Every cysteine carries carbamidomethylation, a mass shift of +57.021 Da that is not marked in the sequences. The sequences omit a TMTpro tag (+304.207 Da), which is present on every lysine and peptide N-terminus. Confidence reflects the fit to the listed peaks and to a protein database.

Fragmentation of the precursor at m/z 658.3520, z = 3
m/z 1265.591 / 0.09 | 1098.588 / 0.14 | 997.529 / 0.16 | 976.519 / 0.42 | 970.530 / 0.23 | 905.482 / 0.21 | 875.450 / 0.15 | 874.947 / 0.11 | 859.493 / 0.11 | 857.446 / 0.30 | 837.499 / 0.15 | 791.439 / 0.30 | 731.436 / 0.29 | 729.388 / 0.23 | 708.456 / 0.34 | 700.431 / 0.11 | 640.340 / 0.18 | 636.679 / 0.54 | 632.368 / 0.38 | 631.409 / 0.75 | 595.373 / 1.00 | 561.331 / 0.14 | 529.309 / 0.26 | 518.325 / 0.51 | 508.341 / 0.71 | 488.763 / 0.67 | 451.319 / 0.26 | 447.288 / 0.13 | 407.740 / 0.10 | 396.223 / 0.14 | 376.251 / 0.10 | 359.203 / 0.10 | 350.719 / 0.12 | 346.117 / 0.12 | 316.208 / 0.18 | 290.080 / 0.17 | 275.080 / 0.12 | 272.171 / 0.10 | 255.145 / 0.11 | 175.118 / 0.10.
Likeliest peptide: AAALCNACELSGK - 0.99
Formula: C70[13C]14H143N19[15N]4O26S2
Calculated monoisotopic mass: 1972.0367 Da
Mass error: -1.3 ppm
Bond coverage: 12 of 12
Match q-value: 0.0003
Residues the ladder does not order: none
Explained peaks:
m/z 275.080: CN internal
m/z 290.080: CE internal
m/z 346.117: CNA internal
m/z 376.251: b1
m/z 447.288: b2
m/z 451.319: y1
m/z 508.341: y2
m/z 518.325: b3
m/z 595.373: y3
m/z 631.409: b4
m/z 708.456: y4
m/z 791.439: b5
m/z 837.499: y5
m/z 905.482: b6
m/z 976.519: b7
m/z 997.529: y6
m/z 1265.591: b9

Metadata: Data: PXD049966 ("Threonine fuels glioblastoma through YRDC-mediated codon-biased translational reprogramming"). Material from Homo sapiens was analysed. Sample conditions: strain: GSC456; material: glioblastoma stem cells; health: glioblastoma; fraction: 04. The sample was digested using trypsin. The mass spectrometer used was Orbitrap Fusion Lumos, with HCD as the fragmentation method.